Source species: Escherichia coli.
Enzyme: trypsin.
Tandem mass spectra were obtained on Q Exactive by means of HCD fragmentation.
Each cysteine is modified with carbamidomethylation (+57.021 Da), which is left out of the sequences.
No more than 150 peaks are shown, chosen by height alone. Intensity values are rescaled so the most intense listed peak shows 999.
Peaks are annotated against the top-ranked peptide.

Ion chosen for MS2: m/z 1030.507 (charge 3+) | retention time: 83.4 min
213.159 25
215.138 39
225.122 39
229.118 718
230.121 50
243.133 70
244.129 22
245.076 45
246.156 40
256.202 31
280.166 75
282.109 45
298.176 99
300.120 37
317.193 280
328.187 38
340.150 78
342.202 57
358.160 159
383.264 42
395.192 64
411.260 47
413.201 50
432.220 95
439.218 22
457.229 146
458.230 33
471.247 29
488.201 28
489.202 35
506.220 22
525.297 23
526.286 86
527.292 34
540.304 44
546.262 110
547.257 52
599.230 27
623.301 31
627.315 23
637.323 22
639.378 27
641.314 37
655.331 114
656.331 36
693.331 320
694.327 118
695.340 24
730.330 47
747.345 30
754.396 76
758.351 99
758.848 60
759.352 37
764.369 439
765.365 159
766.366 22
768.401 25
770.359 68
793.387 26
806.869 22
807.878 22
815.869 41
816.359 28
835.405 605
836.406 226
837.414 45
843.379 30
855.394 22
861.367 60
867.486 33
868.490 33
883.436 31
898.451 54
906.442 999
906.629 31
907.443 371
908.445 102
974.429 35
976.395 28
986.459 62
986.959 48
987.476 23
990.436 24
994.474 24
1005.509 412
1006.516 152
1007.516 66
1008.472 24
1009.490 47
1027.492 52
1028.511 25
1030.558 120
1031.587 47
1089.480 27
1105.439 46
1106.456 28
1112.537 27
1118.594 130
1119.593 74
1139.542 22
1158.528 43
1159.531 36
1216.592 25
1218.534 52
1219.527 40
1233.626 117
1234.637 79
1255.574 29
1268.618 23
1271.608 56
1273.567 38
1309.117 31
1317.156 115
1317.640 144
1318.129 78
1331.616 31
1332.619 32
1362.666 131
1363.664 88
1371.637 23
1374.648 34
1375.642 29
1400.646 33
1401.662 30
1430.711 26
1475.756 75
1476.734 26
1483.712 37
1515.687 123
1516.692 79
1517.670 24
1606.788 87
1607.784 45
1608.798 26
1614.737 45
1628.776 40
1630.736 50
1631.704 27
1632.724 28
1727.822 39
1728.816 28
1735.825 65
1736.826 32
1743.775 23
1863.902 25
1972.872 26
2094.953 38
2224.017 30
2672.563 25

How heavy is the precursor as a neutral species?
Using (m/z − 1.00728) × 3, the mass is 3088.499 Da.

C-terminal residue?
Arginine (R)

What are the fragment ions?
y9 906.442; b2 229.118; y8 835.405; y7 764.369; y10 1005.509; y9 isotope 907.443; y6 693.331; y3 317.193; y8 isotope 836.406; int(EID) 358.160; y7 isotope 765.365; y10 isotope 1006.516; b4 457.229; y13 1362.666; y11 1118.594; y12 1233.626; int(PSLLED) 655.331; y5 546.262; y9 2nd isotope 908.445; int(PSL) 298.176; y4 432.220; y13 isotope 1363.664; y15 1606.788; y12 isotope 1234.637; int(EID-H2O) 340.150; b7 754.396; y14 1475.756; int(PSL-H2O) 280.166; y11 isotope 1119.593; int(EI) 243.133; y10 2nd isotope 1007.516; y16 1735.825; b17++ 986.459; b3 342.202; b2 isotope 230.121; int(IDPS) 413.201; b17++ isotope 986.959; int(PSLL) 411.260; int(ED) 245.076; int(DPS-H2O) 282.109; y8 2nd isotope 837.414; y15 isotope 1607.784; int(PSLLE) 540.304; y2 246.156; int(EI-H2O) 225.122; int(EI-CO) 215.138; int(DLV) 328.187; int(DPS) 300.120; b13 1483.712; b6 641.314; int(PSLLED) isotope 656.331; int(MLED) 489.202; y25++ 1374.648; b4 isotope 458.230; b8 isotope 868.490; b8 867.486; y16 isotope 1736.826; b6-H2O 623.301; y7-NH3 747.345; int(LLED) 471.247; int(EDDK) 488.201; y15 2nd isotope 1608.798; y12-NH3 1216.592; int(LV) 213.159; y23++ 1268.618; y7 2nd isotope 766.366; b4-H2O 439.218; int(DK) 244.129

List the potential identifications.
- VEIDPSLLEDDKEMLEDLVAAAFNDAAR (99%)

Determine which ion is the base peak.
m/z 906.442 is labelled y9, which refers to the last 9 residues (AAAFNDAAR), charge 1+.